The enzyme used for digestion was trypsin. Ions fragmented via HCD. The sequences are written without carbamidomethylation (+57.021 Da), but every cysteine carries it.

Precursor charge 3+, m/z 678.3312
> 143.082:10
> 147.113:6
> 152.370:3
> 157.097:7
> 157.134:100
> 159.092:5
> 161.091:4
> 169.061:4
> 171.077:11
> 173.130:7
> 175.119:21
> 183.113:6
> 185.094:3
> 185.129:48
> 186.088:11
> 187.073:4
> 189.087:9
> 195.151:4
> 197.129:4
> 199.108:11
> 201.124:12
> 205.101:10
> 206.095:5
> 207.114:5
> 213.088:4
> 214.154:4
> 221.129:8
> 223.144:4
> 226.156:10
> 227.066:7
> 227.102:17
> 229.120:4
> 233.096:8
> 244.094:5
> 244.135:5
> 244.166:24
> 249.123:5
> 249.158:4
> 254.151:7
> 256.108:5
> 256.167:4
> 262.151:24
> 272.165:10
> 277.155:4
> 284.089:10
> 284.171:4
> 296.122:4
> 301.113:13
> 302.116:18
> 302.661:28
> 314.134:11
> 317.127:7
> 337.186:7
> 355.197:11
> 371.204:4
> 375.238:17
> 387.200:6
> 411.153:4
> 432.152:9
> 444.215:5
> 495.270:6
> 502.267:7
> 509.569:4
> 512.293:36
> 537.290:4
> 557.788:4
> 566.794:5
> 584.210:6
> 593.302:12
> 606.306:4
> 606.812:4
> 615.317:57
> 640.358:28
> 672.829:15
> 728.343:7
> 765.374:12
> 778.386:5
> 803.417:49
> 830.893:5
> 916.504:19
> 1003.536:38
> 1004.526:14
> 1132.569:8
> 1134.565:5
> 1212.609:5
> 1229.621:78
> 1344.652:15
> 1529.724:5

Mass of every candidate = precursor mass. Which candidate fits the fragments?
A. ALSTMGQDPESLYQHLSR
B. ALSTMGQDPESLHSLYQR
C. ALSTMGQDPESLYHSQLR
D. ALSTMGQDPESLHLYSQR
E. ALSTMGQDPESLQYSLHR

A; ALSTMGQDPESLYQHLSR.

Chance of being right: 99%
Matched peaks:
157.134 → a2
161.091 → int(ST-CO)
171.077 → int(ST-H2O)
173.130 → int(LS-CO)
175.119 → y1
183.113 → int(LS-H2O)
185.094 → int(DP-CO)
185.129 → b2
186.088 → int(GQ)
189.087 → int(ST)
199.108 → int(PE-CO)
201.124 → int(LS)
205.101 → int(TM-CO)
213.088 → int(DP)
227.102 → int(PE)
233.096 → int(TM)
244.094 → int(QD)
244.166 → a3
249.158 → int(LY-CO)
254.151 → b3-H2O
262.151 → y2
272.165 → b3
277.155 → int(LY)
296.122 → int(PES-H2O)
301.113 → int(GQD)
314.134 → int(PES)
317.127 → int(MGQ)
355.197 → b4-H2O
375.238 → y3
432.152 → int(MGQD)
495.270 → y4-NH3
502.267 → y8++
512.293 → y4
557.788 → y9-H2O++
566.794 → y9++
606.306 → y10-H2O++
606.812 → y10-NH3++
615.317 → y10++
640.358 → y5
672.829 → y11++
728.343 → y12-NH3++
765.374 → y13++
803.417 → y6
830.893 → y14++
916.504 → y7
1003.536 → y8
1132.569 → y9
1212.609 → y10-NH3
1229.621 → y10
1344.652 → y11
1529.724 → y13